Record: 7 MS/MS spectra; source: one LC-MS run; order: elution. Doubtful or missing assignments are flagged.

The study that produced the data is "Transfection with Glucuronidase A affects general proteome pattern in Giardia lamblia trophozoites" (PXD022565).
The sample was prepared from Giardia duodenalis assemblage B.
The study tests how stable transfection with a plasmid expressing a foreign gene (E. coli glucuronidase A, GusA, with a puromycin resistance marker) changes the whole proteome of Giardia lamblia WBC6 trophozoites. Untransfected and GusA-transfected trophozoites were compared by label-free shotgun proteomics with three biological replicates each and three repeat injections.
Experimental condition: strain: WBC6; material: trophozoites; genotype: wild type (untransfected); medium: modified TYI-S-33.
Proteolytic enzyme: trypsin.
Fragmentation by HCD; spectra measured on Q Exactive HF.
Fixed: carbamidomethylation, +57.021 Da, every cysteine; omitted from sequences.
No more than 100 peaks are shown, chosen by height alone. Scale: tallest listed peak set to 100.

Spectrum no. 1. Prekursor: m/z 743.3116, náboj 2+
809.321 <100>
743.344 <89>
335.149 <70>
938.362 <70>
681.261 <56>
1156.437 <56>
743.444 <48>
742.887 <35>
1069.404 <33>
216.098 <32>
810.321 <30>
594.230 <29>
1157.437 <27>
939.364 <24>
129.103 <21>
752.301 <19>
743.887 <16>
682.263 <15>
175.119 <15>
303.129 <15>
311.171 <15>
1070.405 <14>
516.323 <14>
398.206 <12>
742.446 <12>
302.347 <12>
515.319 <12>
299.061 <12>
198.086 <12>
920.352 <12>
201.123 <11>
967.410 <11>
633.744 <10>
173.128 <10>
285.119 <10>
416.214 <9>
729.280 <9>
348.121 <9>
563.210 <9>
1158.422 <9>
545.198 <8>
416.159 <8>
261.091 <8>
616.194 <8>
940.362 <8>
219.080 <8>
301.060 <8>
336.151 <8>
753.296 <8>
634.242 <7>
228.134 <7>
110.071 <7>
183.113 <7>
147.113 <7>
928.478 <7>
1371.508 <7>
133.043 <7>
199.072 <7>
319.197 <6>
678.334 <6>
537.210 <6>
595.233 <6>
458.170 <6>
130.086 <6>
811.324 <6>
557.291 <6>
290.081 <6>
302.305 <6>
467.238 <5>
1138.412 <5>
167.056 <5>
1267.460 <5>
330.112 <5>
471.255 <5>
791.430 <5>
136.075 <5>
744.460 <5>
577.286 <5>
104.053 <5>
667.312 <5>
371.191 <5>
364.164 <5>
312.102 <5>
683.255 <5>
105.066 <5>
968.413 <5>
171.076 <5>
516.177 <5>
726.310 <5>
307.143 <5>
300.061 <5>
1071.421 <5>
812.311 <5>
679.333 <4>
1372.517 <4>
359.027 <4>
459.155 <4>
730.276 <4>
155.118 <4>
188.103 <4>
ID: ISQSMEGASGSDCR selected as M+1
Chance of being right: 0.99
Not ruled out: -
Fragment matches: 104.053: immonium M, 133.043: immonium C(cam), 173.128: a2, 175.119: y1, 183.113: b2-18, 188.103: SQ-28 internal, 198.086: SQ-18 internal, 201.123: b2, 216.098: SQ internal, 219.080: SM internal, 261.091: ME internal, 285.119: SQS-18 internal, 303.129: SQS internal, 311.171: b3-18, 330.112: SME-18 internal, 335.149: y2, 336.151: y2 iso1, 348.121: SME internal, 398.206: b4-18, 416.214: b4, 537.210: y4, 594.230: y5, 595.233: y5 iso1, 633.744: y12-18^2+, 634.242: y12-18^2+ iso1, 681.261: y6, 682.263: y6 iso1, 752.301: y7, 809.321: y8, 810.321: y8 iso1, 811.324: y8 iso2, 920.352: y9-18, 938.362: y9, 939.364: y9 iso1, 940.362: y9 iso2, 1069.404: y10, 1070.405: y10 iso1, 1156.437: y11, 1157.437: y11 iso1, 1267.460: y12-17

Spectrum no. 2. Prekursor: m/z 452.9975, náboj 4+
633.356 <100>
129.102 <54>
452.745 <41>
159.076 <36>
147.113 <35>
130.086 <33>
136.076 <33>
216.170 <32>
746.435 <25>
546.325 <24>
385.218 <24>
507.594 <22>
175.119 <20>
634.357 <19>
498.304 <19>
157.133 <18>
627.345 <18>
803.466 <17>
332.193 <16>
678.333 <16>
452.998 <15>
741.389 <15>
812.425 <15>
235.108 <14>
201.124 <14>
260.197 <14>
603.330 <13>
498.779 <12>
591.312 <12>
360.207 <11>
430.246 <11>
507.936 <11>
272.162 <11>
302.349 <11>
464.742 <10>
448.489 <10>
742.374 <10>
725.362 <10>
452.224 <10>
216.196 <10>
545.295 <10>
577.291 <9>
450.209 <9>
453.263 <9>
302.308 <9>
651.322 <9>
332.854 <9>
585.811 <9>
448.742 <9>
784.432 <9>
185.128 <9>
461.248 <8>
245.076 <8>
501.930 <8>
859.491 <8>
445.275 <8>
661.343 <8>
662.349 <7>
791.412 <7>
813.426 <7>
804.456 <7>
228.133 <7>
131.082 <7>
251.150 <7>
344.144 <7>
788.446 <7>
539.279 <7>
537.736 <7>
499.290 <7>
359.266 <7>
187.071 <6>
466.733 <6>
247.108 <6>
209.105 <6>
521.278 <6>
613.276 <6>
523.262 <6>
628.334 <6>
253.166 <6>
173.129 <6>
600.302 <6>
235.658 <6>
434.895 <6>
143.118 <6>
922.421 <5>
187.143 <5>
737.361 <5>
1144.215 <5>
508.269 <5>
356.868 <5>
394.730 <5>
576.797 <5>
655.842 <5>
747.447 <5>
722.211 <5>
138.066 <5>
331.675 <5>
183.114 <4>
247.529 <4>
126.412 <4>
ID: IRDLENAHAGKDEVIK selected as M+1
Chance of being right: 0.99
Not ruled out: -
Fragment matches: 129.102: y1-18, 130.086: y1-17, 147.113: y1, 253.166: b2-17, 260.197: y2, 332.854: y9^3+, 344.144: DEV internal, 359.266: y3, 385.218: b3, 394.730: y7^2+, 430.246: y8^2+, 448.489: p-17^4+, 448.742: p-17^4+ iso1, 452.745: p^4+, 452.998: p^4+ iso1, 466.733: b8-17^2+, 498.304: b4, 498.779: y9^2+, 539.279: b10^2+, 591.312: y11^2+, 603.330: y5, 627.345: b5, 655.842: y12^2+, 725.362: b13^2+, 741.389: b6, 784.432: a7, 788.446: y7, 812.425: b7, 813.426: b7 iso1, 859.491: y8

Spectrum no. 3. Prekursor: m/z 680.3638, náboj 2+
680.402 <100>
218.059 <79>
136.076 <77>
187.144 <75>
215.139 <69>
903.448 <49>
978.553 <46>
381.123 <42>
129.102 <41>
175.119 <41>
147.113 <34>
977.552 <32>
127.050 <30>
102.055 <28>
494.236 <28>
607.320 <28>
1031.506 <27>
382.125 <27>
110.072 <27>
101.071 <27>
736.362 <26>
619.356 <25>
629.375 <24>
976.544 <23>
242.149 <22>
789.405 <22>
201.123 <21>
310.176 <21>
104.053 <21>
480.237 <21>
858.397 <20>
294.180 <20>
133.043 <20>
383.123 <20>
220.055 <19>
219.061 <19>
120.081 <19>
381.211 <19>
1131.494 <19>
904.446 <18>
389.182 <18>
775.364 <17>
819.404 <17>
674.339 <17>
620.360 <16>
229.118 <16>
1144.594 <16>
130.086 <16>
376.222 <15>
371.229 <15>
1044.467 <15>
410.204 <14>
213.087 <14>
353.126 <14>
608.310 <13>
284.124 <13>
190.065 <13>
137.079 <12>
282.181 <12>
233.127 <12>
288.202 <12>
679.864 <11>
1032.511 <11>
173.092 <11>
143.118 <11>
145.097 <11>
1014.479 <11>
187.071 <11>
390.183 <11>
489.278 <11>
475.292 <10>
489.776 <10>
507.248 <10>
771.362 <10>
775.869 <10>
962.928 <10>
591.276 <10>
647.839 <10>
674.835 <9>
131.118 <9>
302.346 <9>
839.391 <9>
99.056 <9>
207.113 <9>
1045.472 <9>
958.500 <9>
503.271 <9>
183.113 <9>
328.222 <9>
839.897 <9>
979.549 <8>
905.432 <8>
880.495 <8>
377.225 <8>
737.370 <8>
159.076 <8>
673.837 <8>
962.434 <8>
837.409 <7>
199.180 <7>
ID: TLLQNCGGNIIR selected as M+1
Chance of being right: 0.99
Not ruled out: -
Fragment matches: 101.071: immonium Q, 133.043: immonium C(cam), 175.119: y1, 187.144: a2, 215.139: b2, 288.202: y2, 328.222: b3, 629.375: y6, 679.864: p^2+, 789.405: y7, 903.448: y8, 904.446: y8 iso1, 1014.479: y9-17, 1031.506: y9, 1032.511: y9 iso1, 1144.594: y10

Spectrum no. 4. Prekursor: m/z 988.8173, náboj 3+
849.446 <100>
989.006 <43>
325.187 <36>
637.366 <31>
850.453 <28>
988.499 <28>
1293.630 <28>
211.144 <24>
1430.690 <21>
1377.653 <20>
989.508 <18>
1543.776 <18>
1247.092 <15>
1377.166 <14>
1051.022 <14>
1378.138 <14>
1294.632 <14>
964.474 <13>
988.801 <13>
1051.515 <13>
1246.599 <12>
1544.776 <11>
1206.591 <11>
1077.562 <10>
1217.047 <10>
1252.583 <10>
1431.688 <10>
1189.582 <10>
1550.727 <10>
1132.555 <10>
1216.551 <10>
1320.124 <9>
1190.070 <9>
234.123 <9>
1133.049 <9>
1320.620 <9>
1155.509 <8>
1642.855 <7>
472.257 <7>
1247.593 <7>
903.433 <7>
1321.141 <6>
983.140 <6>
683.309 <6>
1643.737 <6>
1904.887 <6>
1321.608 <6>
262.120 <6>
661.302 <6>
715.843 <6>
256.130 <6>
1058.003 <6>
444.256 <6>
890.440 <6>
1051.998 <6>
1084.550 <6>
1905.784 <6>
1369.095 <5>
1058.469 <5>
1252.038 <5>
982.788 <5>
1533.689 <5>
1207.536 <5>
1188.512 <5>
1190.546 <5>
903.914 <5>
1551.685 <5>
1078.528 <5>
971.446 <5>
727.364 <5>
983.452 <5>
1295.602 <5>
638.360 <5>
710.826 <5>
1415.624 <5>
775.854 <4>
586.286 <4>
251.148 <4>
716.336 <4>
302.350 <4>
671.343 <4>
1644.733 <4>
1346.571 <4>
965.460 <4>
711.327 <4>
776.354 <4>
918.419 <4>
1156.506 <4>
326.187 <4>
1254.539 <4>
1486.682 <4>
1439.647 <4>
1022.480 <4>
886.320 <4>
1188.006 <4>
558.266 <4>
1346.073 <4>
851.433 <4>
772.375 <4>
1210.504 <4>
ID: PINFNNYGTYHVLHSELDPDSYVLR selected as M+1
Chance of being right: 0.99
Not ruled out: -
Fragment matches: 211.144: b2, 234.123: NF-28 internal, 251.148: LH internal, 262.120: NF internal, 325.187: b3, 326.187: b3 iso1, 472.257: b4, 637.366: y5, 661.302: b11^2+, 683.309: b6-17, 710.826: b12^2+, 711.327: b12^2+ iso1, 715.843: y12^2+, 849.446: y7, 850.453: y7 iso1, 890.440: y15^2+, 964.474: y8, 982.788: p-17^3+, 1051.022: y18^2+, 1051.515: y18^2+ iso1, 1058.003: b18^2+, 1077.562: y9, 1132.555: y19^2+, 1133.049: y19^2+ iso1, 1155.509: b20-17^2+, 1189.582: y20^2+, 1206.591: y10, 1207.536: b21^2+, 1246.599: y21^2+, 1247.092: y21^2+ iso1, 1247.593: y21^2+ iso2, 1293.630: y11, 1294.632: y11 iso1, 1320.124: y22^2+, 1320.620: y22^2+ iso1, 1377.166: y23^2+, 1430.690: y12, 1431.688: y12 iso1, 1543.776: y13, 1544.776: y13 iso1, 1642.855: y14

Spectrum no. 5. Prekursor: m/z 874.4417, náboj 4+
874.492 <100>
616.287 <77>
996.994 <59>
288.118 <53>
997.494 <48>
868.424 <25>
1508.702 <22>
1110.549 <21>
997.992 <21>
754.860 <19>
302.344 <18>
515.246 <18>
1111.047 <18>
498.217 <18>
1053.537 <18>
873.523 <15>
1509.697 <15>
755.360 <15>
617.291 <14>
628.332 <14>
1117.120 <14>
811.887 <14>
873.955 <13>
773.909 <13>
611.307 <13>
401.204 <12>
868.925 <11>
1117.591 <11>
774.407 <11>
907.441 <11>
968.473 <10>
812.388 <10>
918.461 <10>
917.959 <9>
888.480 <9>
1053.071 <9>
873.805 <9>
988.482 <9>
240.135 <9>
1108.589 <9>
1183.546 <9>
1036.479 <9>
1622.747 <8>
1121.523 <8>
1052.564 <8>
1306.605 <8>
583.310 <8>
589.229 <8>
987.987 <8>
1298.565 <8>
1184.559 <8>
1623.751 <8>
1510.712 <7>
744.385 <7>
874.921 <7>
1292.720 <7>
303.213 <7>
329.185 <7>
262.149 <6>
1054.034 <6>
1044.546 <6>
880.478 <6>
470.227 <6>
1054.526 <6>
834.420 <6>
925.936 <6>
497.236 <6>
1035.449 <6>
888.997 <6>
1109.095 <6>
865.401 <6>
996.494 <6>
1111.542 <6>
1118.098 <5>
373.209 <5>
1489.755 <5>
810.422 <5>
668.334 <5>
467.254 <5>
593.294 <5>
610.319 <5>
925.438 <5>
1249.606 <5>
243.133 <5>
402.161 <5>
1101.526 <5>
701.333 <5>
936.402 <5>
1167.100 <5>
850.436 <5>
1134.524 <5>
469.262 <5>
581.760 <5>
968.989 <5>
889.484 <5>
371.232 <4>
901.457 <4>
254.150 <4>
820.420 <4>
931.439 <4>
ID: SLAEM[Oxidation]GDTLNNVETN[Deamidated]LQNQIAIHNDAIAALRK
Chance of being right: 0.15
Not ruled out: SLAEM[Oxidation]GDTLNNVETNLQN[Deamidated]QIAIHNDAIAALRK (confidence 0.10); SLAEM[Oxidation]GDTLNN[Deamidated]VETNLQNQIAIHNDAIAALRK (confidence 0.05); SLAEM[Oxidation]GDTLN[Deamidated]NVETNLQNQIAIHNDAIAALRK (confidence 0.05)
Fragment matches (top candidate): 254.150: b3-18, 303.213: y2, 373.209: a4, 401.204: b4, 888.480: y16^2+, 1044.546: y19-17^2+, 1108.589: y20-18^2+, 1109.095: y20-18^2+ iso1, 1117.591: y20^2+, 1118.098: y20^2+ iso1, 1292.720: y12

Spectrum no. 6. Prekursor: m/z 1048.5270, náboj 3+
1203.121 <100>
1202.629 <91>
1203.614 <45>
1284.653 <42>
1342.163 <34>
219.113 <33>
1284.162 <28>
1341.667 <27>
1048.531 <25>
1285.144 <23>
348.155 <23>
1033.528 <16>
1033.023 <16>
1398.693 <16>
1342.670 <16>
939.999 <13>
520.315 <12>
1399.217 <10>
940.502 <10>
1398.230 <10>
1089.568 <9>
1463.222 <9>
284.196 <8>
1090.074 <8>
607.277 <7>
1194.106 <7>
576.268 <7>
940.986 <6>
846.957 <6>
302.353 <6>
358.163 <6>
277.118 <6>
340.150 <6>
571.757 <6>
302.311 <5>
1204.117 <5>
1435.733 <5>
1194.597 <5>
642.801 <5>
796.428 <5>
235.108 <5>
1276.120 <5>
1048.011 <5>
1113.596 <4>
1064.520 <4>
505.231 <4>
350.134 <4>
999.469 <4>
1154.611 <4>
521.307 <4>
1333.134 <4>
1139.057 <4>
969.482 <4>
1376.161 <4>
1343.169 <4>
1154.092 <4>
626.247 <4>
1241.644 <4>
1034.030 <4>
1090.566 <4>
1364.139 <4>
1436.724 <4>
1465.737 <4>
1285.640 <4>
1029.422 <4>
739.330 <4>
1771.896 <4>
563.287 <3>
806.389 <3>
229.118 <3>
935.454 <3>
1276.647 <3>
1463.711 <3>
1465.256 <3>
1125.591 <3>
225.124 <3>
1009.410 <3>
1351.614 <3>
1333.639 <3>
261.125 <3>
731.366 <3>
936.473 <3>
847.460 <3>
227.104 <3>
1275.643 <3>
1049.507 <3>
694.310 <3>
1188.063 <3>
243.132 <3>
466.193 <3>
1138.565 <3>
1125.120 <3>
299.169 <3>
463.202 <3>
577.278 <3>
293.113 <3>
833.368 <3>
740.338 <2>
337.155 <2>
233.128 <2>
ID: AFELDYPEIWWTRPTNYSLTNGIVTR selected as M+1
Chance of being right: 0.90
Not ruled out: -
Fragment matches: 219.113: b2, 225.124: EL-18 internal, 227.104: PE internal, 229.118: LD internal, 233.128: YP-28 internal, 243.132: EL internal, 261.125: YP internal, 277.118: FE internal, 340.150: ELD-18 internal, 348.155: b3, 358.163: ELD internal, 466.193: TNYS internal, 505.231: FELD internal, 576.268: b5, 739.330: b6, 740.338: b6 iso1, 796.428: y14^2+, 846.957: y15^2+, 847.460: y15^2+ iso1, 939.999: y16^2+, 940.502: y16^2+ iso1, 1033.023: y17^2+, 1033.528: y17^2+ iso1, 1034.030: y17^2+ iso2, 1089.568: y18^2+, 1090.074: y18^2+ iso1, 1090.566: y18^2+ iso2, 1154.092: y19^2+, 1194.106: y20-17^2+, 1194.597: y20-17^2+ iso1, 1202.629: y20^2+, 1203.121: y20^2+ iso1, 1203.614: y20^2+ iso2, 1204.117: y20^2+ iso3, 1275.643: y21-17^2+, 1284.162: y21^2+, 1284.653: y21^2+ iso1, 1285.144: y21^2+ iso2, 1285.640: y21^2+ iso3, 1333.134: y22-17^2+, 1333.639: y22-17^2+ iso1, 1341.667: y22^2+, 1342.163: y22^2+ iso1, 1342.670: y22^2+ iso2, 1343.169: y22^2+ iso3, 1376.161: b23-17^2+, 1398.230: y23^2+, 1435.733: y13, 1436.724: y13 iso1

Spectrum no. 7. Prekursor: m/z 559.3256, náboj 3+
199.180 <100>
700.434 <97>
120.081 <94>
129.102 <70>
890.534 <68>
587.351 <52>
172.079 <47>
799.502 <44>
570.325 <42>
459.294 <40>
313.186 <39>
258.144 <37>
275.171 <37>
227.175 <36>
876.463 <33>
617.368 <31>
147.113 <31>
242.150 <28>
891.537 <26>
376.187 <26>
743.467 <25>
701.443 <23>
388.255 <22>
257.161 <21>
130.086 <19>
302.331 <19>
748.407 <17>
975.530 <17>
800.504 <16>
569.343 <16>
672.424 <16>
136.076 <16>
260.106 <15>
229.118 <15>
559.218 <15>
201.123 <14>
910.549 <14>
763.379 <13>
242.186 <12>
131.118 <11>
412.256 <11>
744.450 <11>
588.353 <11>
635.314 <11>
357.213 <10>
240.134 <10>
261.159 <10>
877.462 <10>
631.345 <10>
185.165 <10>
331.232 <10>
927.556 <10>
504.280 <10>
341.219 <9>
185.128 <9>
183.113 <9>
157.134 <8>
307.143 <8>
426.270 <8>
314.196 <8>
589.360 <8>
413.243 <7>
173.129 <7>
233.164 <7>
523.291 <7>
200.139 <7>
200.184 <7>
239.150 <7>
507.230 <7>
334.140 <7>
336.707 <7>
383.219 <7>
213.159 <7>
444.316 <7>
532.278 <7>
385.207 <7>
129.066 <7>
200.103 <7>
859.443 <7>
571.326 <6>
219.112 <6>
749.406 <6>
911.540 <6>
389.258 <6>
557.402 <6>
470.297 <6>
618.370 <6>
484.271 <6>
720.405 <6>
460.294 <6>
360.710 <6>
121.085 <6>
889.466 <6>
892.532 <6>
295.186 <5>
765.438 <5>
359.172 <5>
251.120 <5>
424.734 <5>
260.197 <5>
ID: LKDLFMQVLQAIQK selected as M+1
Chance of being right: 0.99
Not ruled out: -
Fragment matches: 120.081: immonium F, 121.085: immonium F iso1, 129.102: y1-18, 130.086: y1-17, 147.113: y1, 157.134: AI-28 internal, 185.128: AI internal, 185.165: VL-28 internal, 200.103: QA internal, 201.123: DL-28 internal, 213.159: VL internal, 229.118: DL internal, 233.164: LF-28 internal, 242.150: LQ internal, 242.186: b2, 257.161: y2-18, 258.144: y2-17, 260.106: MQ internal, 261.159: LF internal, 275.171: y2, 313.186: LQA internal, 341.219: QVL internal, 357.213: b3, 359.172: MQV internal, 376.187: DLF internal, 388.255: y3, 389.258: y3 iso1, 412.256: VLQA internal, 426.270: LQAI internal, 459.294: y4, 460.294: y4 iso1, 470.297: b4, 504.280: KDLF internal, 507.230: DLFM internal, 570.325: y5-17, 571.326: y5-17 iso1, 587.351: y5, 588.353: y5 iso1, 589.360: y5 iso2, 617.368: b5, 618.370: b5 iso1, 700.434: y6, 701.443: y6 iso1, 748.407: b6, 749.406: b6 iso1, 799.502: y7, 800.504: y7 iso1, 859.443: b7-17, 876.463: b7, 877.462: b7 iso1, 927.556: y8, 975.530: b8